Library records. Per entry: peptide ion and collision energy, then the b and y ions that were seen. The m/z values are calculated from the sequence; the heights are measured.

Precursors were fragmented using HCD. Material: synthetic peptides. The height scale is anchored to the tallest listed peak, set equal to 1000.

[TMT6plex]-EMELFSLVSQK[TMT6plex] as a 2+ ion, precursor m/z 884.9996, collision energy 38
619.296|1000 b3
359.213|890 b1
591.366|820 y3
376.276|750 y1
732.380|550 b4
879.448|370 b5
966.480|360 b6
490.253|350 b2
690.435|320 y4
504.334|310 y2
890.551|300 y6
1037.619|230 y7
1079.564|200 b7
1178.633|200 b8
803.519|160 y5
1150.703|120 y8
1410.786|70 y10
1279.746|60 y9
1265.665|50 b9

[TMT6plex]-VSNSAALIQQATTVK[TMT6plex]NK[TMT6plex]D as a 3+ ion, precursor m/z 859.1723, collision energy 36
759.420|1000 b6
872.504|939 b7
688.383|424 b5
329.239|394 b1
985.588|379 b8
605.346|242 y3
962.604|242 y4
617.346|212 b4
1263.767|167 y7
416.271|136 b2
491.303|136 y2
530.314|136 b3
632.387|136 y7^2
1113.646|136 b9
1334.804|136 y8
667.906|121 y8^2
795.964|121 y10^2
1162.720|121 y6
581.863|106 y6^2
731.935|106 y9^2
852.506|106 y11^2
1061.672|106 y5
531.340|91 y5^2
481.805|76 y4^2
1462.863|76 y9
944.567|61 y13^2
1124.139|61 y17^2
1241.705|61 b10
1590.922|61 y10
986.086|45 b15^2
1043.107|45 b16^2
909.048|30 y12^2
980.086|30 y14^2
1312.742|30 b11
1023.602|15 y15^2
1413.790|15 b12
1704.006|15 y11

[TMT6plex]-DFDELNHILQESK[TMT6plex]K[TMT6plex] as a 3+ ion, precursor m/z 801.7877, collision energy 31
607.292|1000 b3
550.764|954 b7^2
1190.751|708 y6
963.462|692 b6
899.035|569 y11^2
595.879|431 y6^2
1077.667|431 y5
376.276|338 y1
949.608|308 y4
652.421|292 y7^2
720.951|277 y8^2
834.514|277 y10^2
410.786|261 y3^2
663.848|261 b9^2
820.566|261 y3
345.197|231 b1
1100.521|231 b7
1030.083|215 y13^2
777.972|185 y9^2
539.337|169 y5^2
727.878|169 b10^2
849.419|154 b5
1014.544|154 b13^2
1213.605|123 b8
1303.835|123 y7
956.549|92 y12^2
492.266|77 b2
733.534|77 y2
475.308|62 y4^2
1326.689|62 b9
1583.790|62 b11
367.270|15 y2^2

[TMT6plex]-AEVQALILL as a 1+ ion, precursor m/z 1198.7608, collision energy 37
728.414|1000 b5
657.377|940 b4
430.250|710 b2
841.498|530 b6
529.318|430 b3
301.207|180 b1
954.582|130 b7
1067.666|20 b8